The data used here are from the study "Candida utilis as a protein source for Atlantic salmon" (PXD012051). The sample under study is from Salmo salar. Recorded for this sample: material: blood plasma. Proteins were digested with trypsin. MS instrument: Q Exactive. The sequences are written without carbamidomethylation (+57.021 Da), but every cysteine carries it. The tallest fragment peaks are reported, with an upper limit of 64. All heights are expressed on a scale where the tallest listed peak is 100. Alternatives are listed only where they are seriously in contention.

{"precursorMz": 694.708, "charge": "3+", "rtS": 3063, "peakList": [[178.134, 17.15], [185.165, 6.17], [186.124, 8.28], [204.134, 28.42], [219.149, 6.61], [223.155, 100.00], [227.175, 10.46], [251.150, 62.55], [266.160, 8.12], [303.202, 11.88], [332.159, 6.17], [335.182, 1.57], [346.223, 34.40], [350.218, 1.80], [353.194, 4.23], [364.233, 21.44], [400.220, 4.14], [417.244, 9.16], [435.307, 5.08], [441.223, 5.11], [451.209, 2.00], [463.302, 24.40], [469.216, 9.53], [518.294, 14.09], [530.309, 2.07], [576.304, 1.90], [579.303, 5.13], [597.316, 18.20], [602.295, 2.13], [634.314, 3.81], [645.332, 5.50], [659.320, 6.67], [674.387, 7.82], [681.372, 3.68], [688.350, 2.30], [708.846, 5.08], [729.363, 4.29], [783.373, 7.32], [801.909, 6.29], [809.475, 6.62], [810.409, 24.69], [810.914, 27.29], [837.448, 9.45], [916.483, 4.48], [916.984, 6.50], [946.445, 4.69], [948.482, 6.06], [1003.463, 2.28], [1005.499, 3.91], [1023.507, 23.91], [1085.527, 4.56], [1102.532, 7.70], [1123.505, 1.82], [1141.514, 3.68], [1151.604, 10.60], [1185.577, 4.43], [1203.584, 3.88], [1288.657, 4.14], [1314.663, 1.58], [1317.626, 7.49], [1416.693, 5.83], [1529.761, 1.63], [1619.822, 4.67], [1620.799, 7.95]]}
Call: HILVPFSHKGEYGVTNVGK (confidence 0.99)
PTMs: none
Elemental formula: C96H148N26O26
Monoisotopic mass: 2081.1058 Da
Share of listed intensity explained: 77%
Backbone bonds with an ion: 13 of 18
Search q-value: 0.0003
Residues whose order the peaks leave open: H1-I2, P5-F6, G10-E11, G13-V14, G18-K19
What each peak is:
y2-H2O: 186.124
y2: 204.134
a2: 223.155
internal IL: 227.175
b2: 251.150
internal HK: 266.160
y3: 303.202
internal PFS: 332.159
internal SHK-H2O: 335.182
b3-H2O: 346.223
internal SHK: 353.194
b3: 364.233
y4-NH3: 400.220
y4: 417.244
a4: 435.307
b4: 463.302
internal PFSH: 469.216
y5: 518.294
b9++: 530.309
y11++: 576.304
internal PFSHK: 597.316
y7: 674.387
y13++: 688.350
y15++: 810.409
y15++ isotope: 810.914
y8: 837.448
y17++: 916.483
y17++ isotope: 916.984
y9-H2O: 948.482
y10-H2O: 1005.499
y10: 1023.507
y11: 1151.604
y12: 1288.657
y15: 1619.822